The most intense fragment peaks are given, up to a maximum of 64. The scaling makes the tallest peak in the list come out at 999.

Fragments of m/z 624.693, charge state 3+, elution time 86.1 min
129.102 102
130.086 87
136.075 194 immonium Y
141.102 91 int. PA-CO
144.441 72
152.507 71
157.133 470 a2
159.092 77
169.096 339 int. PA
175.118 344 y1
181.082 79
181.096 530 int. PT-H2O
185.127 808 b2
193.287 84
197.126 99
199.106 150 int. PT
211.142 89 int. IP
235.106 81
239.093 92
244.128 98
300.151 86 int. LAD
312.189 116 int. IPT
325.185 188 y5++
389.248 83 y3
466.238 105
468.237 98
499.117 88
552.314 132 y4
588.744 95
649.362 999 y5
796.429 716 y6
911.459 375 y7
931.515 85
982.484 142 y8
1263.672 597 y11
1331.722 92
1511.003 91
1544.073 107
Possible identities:
* ALIPTIPALADFPYTIR - 99%
Cleavages seen: 9 of 16; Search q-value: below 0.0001; Measured neutral mass: 1871.057 Da; Order not fixed by the main ion series: A1-L2, I3-I6, P7-L9, T15-I16

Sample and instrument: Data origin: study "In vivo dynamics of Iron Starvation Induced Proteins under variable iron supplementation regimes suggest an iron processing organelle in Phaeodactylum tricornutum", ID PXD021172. The sample analysed here came from Phaeodactylum tricornutum. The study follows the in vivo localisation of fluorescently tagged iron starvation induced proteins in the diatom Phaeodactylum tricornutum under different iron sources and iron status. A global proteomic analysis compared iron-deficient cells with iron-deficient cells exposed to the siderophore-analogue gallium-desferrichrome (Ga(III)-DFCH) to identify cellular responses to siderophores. Sample details: material: cells. The digest was prepared with trypsin. Data were collected on Q Exactive Plus.